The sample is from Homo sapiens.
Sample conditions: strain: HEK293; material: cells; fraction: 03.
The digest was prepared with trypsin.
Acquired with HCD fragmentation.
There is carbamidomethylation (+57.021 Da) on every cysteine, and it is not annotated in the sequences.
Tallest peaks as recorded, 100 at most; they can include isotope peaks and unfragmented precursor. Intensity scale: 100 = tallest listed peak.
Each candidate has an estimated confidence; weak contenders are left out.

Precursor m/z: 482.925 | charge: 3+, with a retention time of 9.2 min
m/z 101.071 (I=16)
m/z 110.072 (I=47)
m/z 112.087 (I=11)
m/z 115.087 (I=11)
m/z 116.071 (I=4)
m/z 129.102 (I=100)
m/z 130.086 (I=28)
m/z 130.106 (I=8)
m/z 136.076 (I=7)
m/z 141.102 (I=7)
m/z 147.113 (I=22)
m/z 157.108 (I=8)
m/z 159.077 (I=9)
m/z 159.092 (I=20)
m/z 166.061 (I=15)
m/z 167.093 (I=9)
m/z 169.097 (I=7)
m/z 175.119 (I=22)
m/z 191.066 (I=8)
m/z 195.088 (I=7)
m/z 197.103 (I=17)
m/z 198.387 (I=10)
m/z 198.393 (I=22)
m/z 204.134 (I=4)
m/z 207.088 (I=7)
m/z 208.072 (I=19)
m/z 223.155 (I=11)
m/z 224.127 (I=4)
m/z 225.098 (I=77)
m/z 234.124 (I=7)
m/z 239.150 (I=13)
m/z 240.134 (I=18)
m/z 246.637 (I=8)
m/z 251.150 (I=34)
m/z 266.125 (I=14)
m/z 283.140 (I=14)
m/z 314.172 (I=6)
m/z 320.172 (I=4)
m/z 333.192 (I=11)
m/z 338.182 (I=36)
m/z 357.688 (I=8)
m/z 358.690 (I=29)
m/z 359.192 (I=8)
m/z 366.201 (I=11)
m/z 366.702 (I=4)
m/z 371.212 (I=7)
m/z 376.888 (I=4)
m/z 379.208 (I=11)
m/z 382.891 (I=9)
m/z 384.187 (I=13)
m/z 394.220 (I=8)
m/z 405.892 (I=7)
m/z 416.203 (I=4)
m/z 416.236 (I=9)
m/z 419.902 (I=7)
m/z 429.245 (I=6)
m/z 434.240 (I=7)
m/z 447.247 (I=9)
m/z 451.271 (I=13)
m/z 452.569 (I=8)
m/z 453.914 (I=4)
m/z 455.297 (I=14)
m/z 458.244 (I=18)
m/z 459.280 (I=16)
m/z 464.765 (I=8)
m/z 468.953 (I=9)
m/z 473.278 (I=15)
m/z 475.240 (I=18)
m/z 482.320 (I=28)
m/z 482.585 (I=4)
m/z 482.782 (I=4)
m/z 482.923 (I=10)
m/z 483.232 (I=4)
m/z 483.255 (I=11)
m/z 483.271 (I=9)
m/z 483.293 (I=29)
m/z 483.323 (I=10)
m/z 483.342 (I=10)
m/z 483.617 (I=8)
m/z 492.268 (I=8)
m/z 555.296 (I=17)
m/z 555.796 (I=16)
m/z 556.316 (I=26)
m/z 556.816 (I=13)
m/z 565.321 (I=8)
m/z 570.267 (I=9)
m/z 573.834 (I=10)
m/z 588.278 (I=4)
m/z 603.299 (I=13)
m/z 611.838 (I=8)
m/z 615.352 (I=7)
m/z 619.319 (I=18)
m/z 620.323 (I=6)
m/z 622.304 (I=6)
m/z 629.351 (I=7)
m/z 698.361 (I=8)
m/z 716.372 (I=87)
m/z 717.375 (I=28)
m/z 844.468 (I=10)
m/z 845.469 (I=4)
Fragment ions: 147.113 [y1 +K]; 333.192 [y2 +W]; 434.240 [y3 +T]; 619.319 [y5 +GQ]; 716.372 [y6 +P]; 358.690 [y6 2+]; 844.468 [y7 +K]; 555.296 [y9 2+ +HQ]; 611.838 [y10 2+ +L]; 453.914 [y11 3+ +H]; 225.098 [b2 +SH]; 338.182 [b3 +L]; 475.240 [b4 +H]; 603.299 [b5 +Q]; 366.201 [b6 2+ +K]; 129.102 [y1-H2O]; 130.086 [y1-NH3]; 698.361 [y6-H2O]; 207.088 [b2-H2O]; 320.172 [b3-H2O]; 357.688 [b6-NH3 2+]; 197.103 [a2]; 447.247 [a4]; 482.923 [prec 3+]; 223.155 [internal-HL-CO]; 251.150 [internal-HL]; 266.125 [internal-HQ]; 283.140 [internal-PGQ]; 379.208 [internal-LHQ]; 384.187 [internal-PGQT]; 394.220 [internal-HQK]; 570.267 [internal-PGQTW]; 101.071 [Imm-Q]; 110.072 [Imm-H]; 159.092 [Imm-W]; 130.106 [y1-H2O iso1]; 359.192 [y6 2+ iso1]; 366.702 [b6 2+ iso1]; 483.255 [prec 3+ iso1]; 555.796 [y9 2+ iso1]; 620.323 [y5 iso1]; 717.375 [y6 iso1]; 845.469 [y7 iso1]
What it could be:
* SHLHQKPGQTWK - 99%
Formula: C65H99N21O17 | Intensity explained: 59% | Protein match: Alpha-ketoglutarate-dependent dioxygenase alkB homolog 3 (ALKBH3, Q96Q83) | Location: 32-43 | Species: Homo sapiens | Precursor neutral mass: 1445.753 Da | Residues the ladder does not order: G8-Q9